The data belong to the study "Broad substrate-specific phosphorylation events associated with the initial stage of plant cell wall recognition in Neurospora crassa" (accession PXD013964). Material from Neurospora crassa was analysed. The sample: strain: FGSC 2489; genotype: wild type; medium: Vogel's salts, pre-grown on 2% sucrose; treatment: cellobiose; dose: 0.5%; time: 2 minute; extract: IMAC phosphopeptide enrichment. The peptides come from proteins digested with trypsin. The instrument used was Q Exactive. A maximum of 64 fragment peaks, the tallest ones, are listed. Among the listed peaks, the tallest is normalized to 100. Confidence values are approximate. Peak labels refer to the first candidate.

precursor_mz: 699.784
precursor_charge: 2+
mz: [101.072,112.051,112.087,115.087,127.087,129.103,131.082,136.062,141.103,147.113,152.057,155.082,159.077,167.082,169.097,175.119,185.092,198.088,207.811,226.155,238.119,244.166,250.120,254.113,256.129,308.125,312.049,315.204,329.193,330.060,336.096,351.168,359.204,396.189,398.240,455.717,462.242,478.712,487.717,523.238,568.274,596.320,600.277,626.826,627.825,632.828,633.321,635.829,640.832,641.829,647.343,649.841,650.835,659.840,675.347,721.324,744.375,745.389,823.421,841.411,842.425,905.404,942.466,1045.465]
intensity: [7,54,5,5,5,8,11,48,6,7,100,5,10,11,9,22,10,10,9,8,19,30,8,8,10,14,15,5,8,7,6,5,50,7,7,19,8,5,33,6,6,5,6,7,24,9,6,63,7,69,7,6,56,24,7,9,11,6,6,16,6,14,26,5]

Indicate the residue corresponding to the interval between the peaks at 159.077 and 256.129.
The spacing comes out at 97.052. That corresponds to proline (P), residue mass 97.053.

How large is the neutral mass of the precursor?
First m/z − 1.00728, then × 2: 1397.553 Da.

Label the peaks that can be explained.
y1 +K (147.113) | y2 +P (244.166) | y3 +A (315.204) | y4 +M[+15.9949] (462.242) | y7 +GSD (721.324) | y9 +PS (905.404) | b2 +TG (159.077) | b3 +P (256.129) | y1-H2O (129.103) | y2-H2O (226.155) | y4-CH4SO (398.240) | y9-CH4SO (841.411) | y10-H3PO4^2 (487.717) | y11-H3PO4 (1045.465) | y11-H3PO4^2 (523.238) | y13-H3PO4^2 (600.277) | b3-H2O (238.119) | b5-H3PO4 (396.189) | a2 (131.082)

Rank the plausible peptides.
TGPAS[+79.9663]PSGSDM[+15.9949]APK (prob. 0.99)

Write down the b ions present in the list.
b2 and b3.

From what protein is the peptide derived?
Nudix hydrolase domain-containing protein (NCU07889, Q7SB05), residues 621 to 634.